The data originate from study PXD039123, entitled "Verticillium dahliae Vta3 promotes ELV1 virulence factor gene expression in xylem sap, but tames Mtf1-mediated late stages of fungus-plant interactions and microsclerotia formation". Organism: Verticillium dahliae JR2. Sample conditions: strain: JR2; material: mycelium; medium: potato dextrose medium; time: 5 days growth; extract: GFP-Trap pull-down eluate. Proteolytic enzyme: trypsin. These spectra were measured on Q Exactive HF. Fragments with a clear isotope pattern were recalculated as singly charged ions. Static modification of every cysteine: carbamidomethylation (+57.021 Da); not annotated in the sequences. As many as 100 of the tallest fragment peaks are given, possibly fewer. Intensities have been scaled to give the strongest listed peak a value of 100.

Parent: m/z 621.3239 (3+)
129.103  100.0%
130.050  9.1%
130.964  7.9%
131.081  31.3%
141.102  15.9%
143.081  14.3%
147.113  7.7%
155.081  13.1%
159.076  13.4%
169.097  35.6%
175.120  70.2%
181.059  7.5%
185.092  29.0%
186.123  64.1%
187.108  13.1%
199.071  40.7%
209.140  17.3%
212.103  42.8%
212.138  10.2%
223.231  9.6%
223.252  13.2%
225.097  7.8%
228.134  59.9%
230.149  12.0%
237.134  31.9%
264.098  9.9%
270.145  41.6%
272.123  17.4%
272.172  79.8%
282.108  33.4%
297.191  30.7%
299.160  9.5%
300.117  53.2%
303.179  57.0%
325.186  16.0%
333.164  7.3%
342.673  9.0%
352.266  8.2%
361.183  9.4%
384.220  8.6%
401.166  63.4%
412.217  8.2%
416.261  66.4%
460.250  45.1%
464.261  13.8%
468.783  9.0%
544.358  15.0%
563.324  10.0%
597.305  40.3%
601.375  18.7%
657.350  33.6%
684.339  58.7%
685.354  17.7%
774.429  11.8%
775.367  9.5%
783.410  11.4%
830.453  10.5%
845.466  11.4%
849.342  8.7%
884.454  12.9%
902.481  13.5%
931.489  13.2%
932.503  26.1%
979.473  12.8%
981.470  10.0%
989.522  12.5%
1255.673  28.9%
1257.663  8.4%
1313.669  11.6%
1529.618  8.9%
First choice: LNVHVKDDGTVSHVERG
Confidence: 99%
PTMs: none | Theoretical neutral mass: 1860.9442 Da | Intensity explained: 17% | Bonds covered: 9 of 16 | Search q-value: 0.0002 | Order not fixed by the main ion series: L1-N2, V3-H4, K6-G9, E15-G17
Peak labels: 228.134 b2; 684.339 y6; 460.250 y4; 597.305 y5; 464.261 b4; 884.454 y8; 783.410 y7; 563.324 b5; 299.160 y5++; 361.183 y3; 342.673 y6++